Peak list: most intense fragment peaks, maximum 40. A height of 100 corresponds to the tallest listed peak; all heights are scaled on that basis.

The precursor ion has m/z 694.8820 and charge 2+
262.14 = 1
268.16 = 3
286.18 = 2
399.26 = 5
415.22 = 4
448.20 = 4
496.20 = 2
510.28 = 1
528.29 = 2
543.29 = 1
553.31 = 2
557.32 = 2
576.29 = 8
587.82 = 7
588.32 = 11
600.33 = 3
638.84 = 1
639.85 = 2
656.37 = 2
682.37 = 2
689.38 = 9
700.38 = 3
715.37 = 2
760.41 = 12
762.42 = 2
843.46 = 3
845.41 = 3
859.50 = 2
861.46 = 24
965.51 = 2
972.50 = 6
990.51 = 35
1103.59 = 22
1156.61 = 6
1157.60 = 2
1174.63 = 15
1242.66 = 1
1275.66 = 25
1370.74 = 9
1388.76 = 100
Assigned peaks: 262.14 -> y2, 448.20 -> y4, 576.29 -> y5, 689.38 -> y6, 760.41 -> y7, 861.46 -> y8, 990.51 -> y9, 1103.59 -> y10, 1174.63 -> y11, 587.82 -> y11++, 1275.66 -> y12, 286.18 -> b3, 399.26 -> b4, 528.29 -> b5, 700.38 -> b7, 1242.66 -> b12, 843.46 -> y8-H2O, 972.50 -> y9-H2O, 543.29 -> y10-H2O++, 1156.61 -> y11-H2O, 1157.60 -> y11-NH3, 268.16 -> b3-H2O, 682.37 -> b7-H2O, 1388.76 -> parent, 415.22 -> internal-TALE
Suggested sequence: LTALETALKGEDK (99%)
Mods: none
Calculated mass: 1387.7559 Da
Bonds covered: 11 of 12
Neutral mass: 1387.749 Da
Termini: one end was not made by the enzyme
Residues the ladder does not order: G10-E11

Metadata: Digested with trypsin. Note that the instrument was timsTOF Pro.